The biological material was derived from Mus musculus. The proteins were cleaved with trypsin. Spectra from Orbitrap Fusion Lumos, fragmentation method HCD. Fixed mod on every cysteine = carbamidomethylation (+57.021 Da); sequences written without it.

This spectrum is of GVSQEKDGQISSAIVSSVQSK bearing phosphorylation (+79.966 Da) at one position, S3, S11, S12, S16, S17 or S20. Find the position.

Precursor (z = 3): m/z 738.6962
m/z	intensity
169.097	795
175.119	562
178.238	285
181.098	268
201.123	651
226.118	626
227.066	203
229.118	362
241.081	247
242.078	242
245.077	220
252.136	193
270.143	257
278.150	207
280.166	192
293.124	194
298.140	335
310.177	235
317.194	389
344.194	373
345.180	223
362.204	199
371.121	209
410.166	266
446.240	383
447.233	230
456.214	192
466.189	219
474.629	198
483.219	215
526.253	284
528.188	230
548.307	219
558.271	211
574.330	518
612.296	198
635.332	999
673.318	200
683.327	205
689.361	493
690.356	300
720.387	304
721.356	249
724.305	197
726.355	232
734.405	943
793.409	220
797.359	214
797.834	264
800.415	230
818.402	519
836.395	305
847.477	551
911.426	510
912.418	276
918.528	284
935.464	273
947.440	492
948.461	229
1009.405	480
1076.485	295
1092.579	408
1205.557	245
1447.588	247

Checked against b9 at 1009.405 and y11 at 1092.579: S3 fits, no fit for S11. There is a fit between b9 at 1009.405 and y11 at 1092.579 and S3, and none between b9 at 1009.405 and y11 at 1092.579 and S12. S3, not S16, is consistent with y6 at 635.332, y7 at 734.405 and y8 at 847.477. The modification sits at S3, so the peptide is GVS(+79.97)QEKDGQISSAIVSSVQSK.

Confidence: high, 99%
Ions assigned:
b3-H3PO4	226.118
y3-H2O	344.194
y3-NH3	345.180
y3	362.204
b9-H3PO4^2	456.214
b5-H3PO4	483.219
y5	548.307
y6	635.332
b7-H3PO4	726.355
y7	734.405
y8	847.477
b9-H3PO4	911.426
y9	918.528
b9	1009.405
y11	1092.579